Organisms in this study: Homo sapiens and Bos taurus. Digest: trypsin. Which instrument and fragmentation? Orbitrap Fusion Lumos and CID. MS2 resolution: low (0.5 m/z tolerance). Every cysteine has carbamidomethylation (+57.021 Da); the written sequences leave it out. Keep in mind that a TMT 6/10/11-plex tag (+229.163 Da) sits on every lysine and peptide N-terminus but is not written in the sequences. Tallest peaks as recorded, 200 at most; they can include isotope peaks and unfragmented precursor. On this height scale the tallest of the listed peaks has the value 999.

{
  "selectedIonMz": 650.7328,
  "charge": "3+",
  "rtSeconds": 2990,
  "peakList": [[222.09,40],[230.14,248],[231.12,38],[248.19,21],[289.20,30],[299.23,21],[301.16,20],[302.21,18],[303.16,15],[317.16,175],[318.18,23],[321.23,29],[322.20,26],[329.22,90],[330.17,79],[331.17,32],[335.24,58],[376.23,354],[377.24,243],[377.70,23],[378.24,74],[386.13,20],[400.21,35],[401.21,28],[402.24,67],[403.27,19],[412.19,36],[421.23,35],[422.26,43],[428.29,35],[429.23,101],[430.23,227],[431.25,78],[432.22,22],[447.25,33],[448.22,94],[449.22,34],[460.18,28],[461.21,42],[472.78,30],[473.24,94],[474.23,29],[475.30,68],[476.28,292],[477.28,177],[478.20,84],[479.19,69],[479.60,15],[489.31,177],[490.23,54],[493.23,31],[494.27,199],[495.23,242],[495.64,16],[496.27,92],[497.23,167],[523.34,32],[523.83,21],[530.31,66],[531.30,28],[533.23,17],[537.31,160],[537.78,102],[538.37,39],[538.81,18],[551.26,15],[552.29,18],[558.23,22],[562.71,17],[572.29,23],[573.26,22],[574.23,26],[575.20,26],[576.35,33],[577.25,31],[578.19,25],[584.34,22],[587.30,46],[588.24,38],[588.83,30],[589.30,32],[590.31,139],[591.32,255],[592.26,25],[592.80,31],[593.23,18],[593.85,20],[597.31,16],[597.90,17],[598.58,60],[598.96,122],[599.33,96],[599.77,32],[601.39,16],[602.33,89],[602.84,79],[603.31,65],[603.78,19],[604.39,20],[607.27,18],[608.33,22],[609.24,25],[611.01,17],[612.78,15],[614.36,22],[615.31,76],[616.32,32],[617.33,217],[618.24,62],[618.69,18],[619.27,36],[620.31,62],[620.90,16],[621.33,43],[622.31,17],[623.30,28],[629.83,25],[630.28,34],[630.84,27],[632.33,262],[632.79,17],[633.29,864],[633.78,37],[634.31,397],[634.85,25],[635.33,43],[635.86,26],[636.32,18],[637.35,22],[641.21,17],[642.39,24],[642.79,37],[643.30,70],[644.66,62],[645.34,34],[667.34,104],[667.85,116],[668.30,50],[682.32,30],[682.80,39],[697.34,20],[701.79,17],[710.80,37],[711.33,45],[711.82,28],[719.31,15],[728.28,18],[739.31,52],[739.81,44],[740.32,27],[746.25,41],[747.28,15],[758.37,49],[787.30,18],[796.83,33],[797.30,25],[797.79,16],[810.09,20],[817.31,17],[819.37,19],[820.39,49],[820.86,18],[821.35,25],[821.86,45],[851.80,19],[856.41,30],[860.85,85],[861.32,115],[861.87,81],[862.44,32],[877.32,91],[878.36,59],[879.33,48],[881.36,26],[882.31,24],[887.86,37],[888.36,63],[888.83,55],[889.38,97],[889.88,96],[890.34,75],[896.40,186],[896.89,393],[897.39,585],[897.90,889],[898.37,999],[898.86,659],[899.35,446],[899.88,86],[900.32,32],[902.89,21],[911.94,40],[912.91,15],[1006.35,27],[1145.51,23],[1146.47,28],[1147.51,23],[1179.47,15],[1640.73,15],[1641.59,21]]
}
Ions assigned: 376.23 is y1, 473.24 is y2, 530.31 is y3, 617.33 is y4, 877.32 is y6, 587.30 is b1, 537.31 is b3²⁺, 667.85 is b5²⁺, 599.33 is y4-H2O, 430.23 is y6-H2O²⁺, 495.23 is y7-NH3²⁺ or y7-H2O²⁺, 474.23 is y2+i, 531.30 is y3+i, 618.24 is y4+i, 878.36 is y6+i
Assignment: KKEMESGPK
Posterior probability: 0.90
Competing matches: none found
Error: -1.3 ppm; Explained intensity: 12%; Observed mass: 1949.177 Da; Residues the ladder does not order: K2-E3, M4-E5